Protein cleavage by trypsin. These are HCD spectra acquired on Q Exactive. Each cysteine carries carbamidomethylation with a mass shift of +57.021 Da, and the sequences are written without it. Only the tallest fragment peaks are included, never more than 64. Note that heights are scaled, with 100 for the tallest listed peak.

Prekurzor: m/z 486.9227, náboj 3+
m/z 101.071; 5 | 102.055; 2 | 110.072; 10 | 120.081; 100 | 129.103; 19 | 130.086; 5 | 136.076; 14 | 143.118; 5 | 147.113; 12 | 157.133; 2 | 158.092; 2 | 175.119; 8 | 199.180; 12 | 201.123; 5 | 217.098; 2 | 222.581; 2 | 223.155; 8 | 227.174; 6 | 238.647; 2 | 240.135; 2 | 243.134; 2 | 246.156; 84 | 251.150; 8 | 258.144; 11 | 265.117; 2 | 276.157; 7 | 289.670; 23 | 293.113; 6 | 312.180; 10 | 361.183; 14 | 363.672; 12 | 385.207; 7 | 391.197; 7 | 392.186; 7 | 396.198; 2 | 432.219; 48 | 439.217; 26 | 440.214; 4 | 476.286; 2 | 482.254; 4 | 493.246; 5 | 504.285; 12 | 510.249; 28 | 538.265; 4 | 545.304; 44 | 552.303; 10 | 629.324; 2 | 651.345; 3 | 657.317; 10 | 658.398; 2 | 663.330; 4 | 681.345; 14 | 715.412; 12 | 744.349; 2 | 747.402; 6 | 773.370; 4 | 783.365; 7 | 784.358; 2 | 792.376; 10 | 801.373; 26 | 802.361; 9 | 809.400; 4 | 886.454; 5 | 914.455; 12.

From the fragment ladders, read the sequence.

The precursor, m/z 486.9227 with charge state 3+, has neutral mass 1457.746 Da.

For the y series, read from the C-terminus and start from water plus a proton (19.018):
y1 175.119: +156.101 = R
y2 246.156: +71.037 = A
y3 361.183: +115.027 = D
y4 432.219: +71.036 = A
y5 545.304: +113.085 = L/I
y7 715.412: +170.108 = a gap (could be A + V, or G + L/I, in either order)
Spacing between the final y ion and MH+: 743.34 = residues left unassigned

b ions, from the N-terminus, starting at a proton (1.007):
b2 251.150: +250.143 = a gap (could be H + L/I, in either order)
b(n) 510.249: +259.099 = a gap (could be C(+57.02) + V, or M + Q, in either order)
b(n) 657.317: +147.068 = F
b(n) 744.349: +87.032 = S
b(n) 801.373: +57.024 = G
b(n) 914.455: +113.082 = L/I

Reading, N- to C-terminus: <gap 250.143><gap 259.099>FSGLLADAR (unresolved stretches are given as masses). Read L as L or I.

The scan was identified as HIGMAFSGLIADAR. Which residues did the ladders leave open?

HI accounts for the 250.143 gap (calc. 250.143).
GMA accounts for the 259.099 gap (calc. 259.099).
Total: 1457.745 Da calculated, 1457.746 Da from the precursor.

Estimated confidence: very strong
Fragment matches:
- y1+, 175.12
- y2+, 246.16
- y3+, 361.18
- y4+, 432.22
- y5+, 545.30
- y7+, 715.41
- b2+, 251.15
- b5+, 510.25
- b6+, 657.32
- b7+, 744.35
- b8+, 801.37
- b9+, 914.46
- y1-NH3+, 158.09
- b7-H2O++, 363.67
- b8-H2O+, 783.37
- b8-H2O++, 392.19
- a2+, 223.16
- a5+, 482.25
- a6+, 629.32
- a8+, 773.37
- a9+, 886.45
- int(LI-CO), 199.18
- int(LI), 227.17
- int(SGL-H2O), 240.14
- int(SGL), 258.14
- immonium H, 110.07
- immonium F, 120.08
Probable second peptide in the scan: FKDIFQEIYEK (3+, m/z 487.25): y1+ 147.11, y2+ 276.16, b3+ 391.20, y3+ 439.22, b4+ 504.29, y4+ 552.30, y5+ 681.35, y6+ 809.40